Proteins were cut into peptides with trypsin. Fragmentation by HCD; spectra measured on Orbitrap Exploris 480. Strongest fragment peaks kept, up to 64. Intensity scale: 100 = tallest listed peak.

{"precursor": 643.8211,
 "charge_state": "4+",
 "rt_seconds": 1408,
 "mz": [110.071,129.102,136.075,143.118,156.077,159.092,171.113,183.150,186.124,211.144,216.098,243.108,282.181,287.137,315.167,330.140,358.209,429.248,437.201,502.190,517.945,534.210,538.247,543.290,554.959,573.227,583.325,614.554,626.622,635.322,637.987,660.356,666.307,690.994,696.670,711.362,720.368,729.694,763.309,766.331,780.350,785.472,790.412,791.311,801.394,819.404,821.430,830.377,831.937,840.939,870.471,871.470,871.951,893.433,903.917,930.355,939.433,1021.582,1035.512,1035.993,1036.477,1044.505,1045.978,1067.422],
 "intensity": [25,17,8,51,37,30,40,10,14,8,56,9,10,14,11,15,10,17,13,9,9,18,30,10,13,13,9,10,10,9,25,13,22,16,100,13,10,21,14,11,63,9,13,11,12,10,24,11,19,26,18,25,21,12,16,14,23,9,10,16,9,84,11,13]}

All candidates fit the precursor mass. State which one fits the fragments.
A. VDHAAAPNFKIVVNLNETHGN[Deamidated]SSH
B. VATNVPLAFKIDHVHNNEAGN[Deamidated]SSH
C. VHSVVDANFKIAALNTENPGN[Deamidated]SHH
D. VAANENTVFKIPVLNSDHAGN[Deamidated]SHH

B fits best.

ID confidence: 98%
Assignments: 110.071 imm. H; 143.118 a2; 156.077 y1; 171.113 b2; 183.150 int(PL-CO); 211.144 int(PL); 216.098 int(TN); 243.108 y2; 282.181 int(PLA); 287.137 int(ATN); 315.167 int(TNV); 330.140 y3; 429.248 int(PLAF); 502.190 y5; 534.210 y10 2+; 573.227 y6; 626.622 y17 3+; 696.670 y19 3+; 729.694 y20 3+; 766.331 y14 2+; 801.394 y22 3+; 830.377 y15 2+; 870.471 b16-NH3 2+; 903.917 y16 2+; 930.355 y9; 939.433 y17 2+; 1035.993 y19-NH3 2+; 1044.505 y19 2+; 1067.422 y10